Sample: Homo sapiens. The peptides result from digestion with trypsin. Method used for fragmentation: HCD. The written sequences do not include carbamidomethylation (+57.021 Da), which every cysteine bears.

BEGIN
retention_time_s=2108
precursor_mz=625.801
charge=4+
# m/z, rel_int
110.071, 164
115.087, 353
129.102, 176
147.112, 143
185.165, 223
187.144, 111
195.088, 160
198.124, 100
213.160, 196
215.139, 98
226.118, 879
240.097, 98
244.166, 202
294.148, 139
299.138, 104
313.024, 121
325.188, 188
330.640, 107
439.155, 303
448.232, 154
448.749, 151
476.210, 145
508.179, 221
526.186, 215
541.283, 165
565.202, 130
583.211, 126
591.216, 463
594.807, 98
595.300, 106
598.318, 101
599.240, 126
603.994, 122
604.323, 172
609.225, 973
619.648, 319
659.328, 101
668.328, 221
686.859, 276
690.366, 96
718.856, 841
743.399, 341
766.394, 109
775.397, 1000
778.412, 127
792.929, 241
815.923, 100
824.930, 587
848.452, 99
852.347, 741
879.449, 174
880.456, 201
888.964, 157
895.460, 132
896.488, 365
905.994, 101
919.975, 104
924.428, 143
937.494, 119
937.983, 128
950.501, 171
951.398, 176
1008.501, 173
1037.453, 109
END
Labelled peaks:
ion	m/z
y1 +K	147.11
y2 +M(ox)	294.15
y6	778.41
y7 +T	879.45
y8 +A	950.50
y11^2 +EQQ	668.33
y12^2 +T	718.86
y13^2 +L	775.40
y14^2 +V	824.93
y15^2 +Q	888.96
y16^2 +P	937.49
b2 +HG	195.09
b4 +ED	439.16
b5 +S	526.19
b8 +TPQ	852.35
b9^2 +V	476.21
y1-H2O	129.10
y10-H2O^2	594.81
y10-NH3^2	595.30
y11-H2O^2	659.33
y12-CH4SO^2	686.86
y13-CH4SO^2	743.40
y13-H2O^2	766.39
y14-CH4SO^2	792.93
y14-H2O^2	815.92
y15-NH3^2	880.46
b5-H2O	508.18
b6-H2O	609.23
internal VL-CO	185.17
internal LT-CO	187.14
internal PQ-CO	198.12
internal VL	213.16
internal LT	215.14
internal PQ	226.12
internal PQV	325.19
imm(H)	110.07
Plausible peptides:
1) HGEDSTPQVLTEQQATKENLM(ox)K - firm, 99%
PTMs: oxidation on M21
Elemental formula: C103H170N30O40S
Calculated mass: 2499.1911 Da
Intensity explained: 69%
Bond coverage: 14 of 21
From protein: Gamma-tubulin complex component 5 (TUBGCP5, Q96RT8)
Protein positions: 606-627
Protein's organism: Homo sapiens
Observed mass: 2499.175 Da
Residues the ladder does not order: H1-G2, E3-D4, E12-Q14, K17-L20